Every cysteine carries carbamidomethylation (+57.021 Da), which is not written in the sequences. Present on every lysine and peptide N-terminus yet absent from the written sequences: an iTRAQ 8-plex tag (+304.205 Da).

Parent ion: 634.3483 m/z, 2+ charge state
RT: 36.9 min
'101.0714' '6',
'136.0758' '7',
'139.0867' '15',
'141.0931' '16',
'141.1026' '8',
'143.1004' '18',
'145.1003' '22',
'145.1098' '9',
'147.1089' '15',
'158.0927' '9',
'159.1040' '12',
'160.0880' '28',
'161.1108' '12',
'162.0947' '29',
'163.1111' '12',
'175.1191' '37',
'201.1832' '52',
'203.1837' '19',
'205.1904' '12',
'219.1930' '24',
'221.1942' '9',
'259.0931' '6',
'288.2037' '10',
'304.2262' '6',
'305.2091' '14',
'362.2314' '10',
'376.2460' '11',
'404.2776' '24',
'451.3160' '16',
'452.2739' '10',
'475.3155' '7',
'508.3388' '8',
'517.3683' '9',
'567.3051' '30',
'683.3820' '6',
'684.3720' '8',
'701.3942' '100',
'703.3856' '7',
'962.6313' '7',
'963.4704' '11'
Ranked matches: {"FDPSLTQR": "probable"}
Modifications: only the fixed ones; Chemical formula: C49[13C]7H90N15[15N]O17; Monoisotopic mass: 1266.6875 Da; Precursor mass error: -4.3 ppm; Bond coverage: 3 of 7; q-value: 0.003; Organism: Homo sapiens
Matched peaks: 101.0714 -> immonium Q; 158.0927 -> y1-NH3+; 175.1191 -> y1+; 452.2739 -> b1+; 567.3051 -> b2+; 683.3820 -> y6-H2O+; 684.3720 -> y6-NH3+; 701.3942 -> y6+

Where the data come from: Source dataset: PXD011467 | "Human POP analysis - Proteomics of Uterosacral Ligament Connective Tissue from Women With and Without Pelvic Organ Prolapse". Organism of origin: Homo sapiens. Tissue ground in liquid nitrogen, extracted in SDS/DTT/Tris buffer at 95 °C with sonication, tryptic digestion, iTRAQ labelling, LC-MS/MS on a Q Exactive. Experimental condition: material: uterosacral ligament connective tissue. The proteins underwent trypsin digestion. What were the spectra measured on? Q Exactive.